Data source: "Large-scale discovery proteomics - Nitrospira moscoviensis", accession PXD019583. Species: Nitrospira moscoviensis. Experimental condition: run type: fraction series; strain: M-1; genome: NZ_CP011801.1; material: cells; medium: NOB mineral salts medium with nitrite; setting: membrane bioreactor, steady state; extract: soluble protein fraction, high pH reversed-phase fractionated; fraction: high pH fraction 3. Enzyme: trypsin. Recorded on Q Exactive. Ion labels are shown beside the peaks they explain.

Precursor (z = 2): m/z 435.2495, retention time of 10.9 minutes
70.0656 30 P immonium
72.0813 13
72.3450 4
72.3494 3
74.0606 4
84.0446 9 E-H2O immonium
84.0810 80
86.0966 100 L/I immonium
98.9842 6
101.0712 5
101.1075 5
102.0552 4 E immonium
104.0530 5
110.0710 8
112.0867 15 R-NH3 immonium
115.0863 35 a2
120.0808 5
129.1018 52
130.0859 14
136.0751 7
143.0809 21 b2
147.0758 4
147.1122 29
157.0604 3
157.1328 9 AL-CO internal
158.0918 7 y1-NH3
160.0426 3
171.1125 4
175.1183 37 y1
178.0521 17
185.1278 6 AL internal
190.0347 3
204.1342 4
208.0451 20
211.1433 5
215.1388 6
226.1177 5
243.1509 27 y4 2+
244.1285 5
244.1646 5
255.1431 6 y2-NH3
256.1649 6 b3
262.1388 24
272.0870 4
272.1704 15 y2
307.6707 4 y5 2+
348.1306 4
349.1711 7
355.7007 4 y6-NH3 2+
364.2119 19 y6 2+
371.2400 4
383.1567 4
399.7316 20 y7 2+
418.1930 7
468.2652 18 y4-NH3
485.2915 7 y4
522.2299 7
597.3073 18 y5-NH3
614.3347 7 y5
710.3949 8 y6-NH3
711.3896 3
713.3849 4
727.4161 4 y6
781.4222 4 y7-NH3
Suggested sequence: AALEGRPR [confident, 99%]
Modified residues: none
Theoretical neutral mass: 868.4879 Da
Precursor mass error: -4.0 ppm
Bond coverage: 6 of 7
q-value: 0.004
From protein: UDP-3-O-acylglucosamine N-acyltransferase (lpxD, A0A0K2GBE5)
Residues: 342-349
Protein's organism: Nitrospira moscoviensis
Cleavage: one end was not made by the enzyme
Order not shown by the fragments: G5-R6